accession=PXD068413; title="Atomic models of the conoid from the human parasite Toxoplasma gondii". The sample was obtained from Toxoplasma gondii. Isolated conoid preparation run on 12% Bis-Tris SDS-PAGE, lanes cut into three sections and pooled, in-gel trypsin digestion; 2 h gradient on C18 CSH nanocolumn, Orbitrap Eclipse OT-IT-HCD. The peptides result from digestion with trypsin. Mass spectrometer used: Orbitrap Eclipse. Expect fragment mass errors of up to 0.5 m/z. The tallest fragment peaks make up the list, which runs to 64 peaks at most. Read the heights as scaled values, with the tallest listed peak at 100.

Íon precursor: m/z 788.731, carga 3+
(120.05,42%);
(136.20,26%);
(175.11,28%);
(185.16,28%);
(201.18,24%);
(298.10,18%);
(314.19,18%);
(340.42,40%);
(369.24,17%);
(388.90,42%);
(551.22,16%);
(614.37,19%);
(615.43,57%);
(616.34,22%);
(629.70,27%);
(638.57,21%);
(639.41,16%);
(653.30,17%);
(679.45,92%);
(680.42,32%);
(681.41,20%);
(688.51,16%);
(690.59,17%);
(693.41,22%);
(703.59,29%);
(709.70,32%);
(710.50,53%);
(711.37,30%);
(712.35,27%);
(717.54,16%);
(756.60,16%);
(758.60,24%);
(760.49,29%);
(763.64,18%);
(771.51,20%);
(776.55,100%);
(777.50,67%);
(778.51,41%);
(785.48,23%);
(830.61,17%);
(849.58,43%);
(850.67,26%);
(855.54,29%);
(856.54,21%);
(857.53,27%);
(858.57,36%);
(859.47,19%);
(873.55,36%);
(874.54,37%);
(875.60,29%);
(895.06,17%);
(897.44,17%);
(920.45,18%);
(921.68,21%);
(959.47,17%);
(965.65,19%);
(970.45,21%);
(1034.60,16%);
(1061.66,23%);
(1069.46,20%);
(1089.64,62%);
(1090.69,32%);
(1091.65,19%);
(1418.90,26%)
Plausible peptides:
1. DLNGGRLESFPSGNAGIPM(ox)IFR [90%]
Calculated mass: 2363.1692 Da
Intensity explained: 33%
Bond coverage: 9 of 21
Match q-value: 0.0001
Source protein: Alveolin domain containing intermediate filament IMC7 (IMC7, S8GJM7)
Location: 347-368
Observed mass: 2363.171 Da
Interpreted peaks:
(120.05,42%) immonium F;
(136.20,26%) unknown;
(175.11,28%) y1;
(185.16,28%) unknown;
(201.18,24%) a2;
(298.10,18%) unknown;
(314.19,18%) unknown;
(340.42,40%) y5++;
(369.24,17%) unknown;
(388.90,42%) unknown;
(551.22,16%) unknown;
(614.37,19%) unknown;
(615.43,57%) unknown;
(616.34,22%) unknown;
(629.70,27%) unknown;
(638.57,21%) y12++;
(639.41,16%) unknown;
(653.30,17%) unknown;
(679.45,92%) y5;
(680.42,32%) y5 M+1;
(681.41,20%) unknown;
(688.51,16%) unknown;
(690.59,17%) unknown;
(693.41,22%) unknown;
(703.59,29%) unknown;
(709.70,32%) unknown;
(710.50,53%) unknown;
(711.37,30%) unknown;
(712.35,27%) unknown;
(717.54,16%) unknown;
(756.60,16%) unknown;
(758.60,24%) b15++;
(760.49,29%) unknown;
(763.64,18%) unknown;
(771.51,20%) unknown;
(776.55,100%) unknown;
(777.50,67%) unknown;
(778.51,41%) unknown;
(785.48,23%) unknown;
(830.61,17%) unknown;
(849.58,43%) y7;
(850.67,26%) y7 M+1;
(855.54,29%) b8;
(856.54,21%) b8 M+1;
(857.53,27%) unknown;
(858.57,36%) unknown;
(859.47,19%) unknown;
(873.55,36%) unknown;
(874.54,37%) unknown;
(875.60,29%) unknown;
(895.06,17%) unknown;
(897.44,17%) unknown;
(920.45,18%) y8;
(921.68,21%) unknown;
(959.47,17%) unknown;
(965.65,19%) b19++;
(970.45,21%) unknown;
(1034.60,16%) y9;
(1061.66,23%) a10;
(1069.46,20%) unknown;
(1089.64,62%) b10;
(1090.69,32%) b10 M+1;
(1091.65,19%) y10;
(1418.90,26%) unknown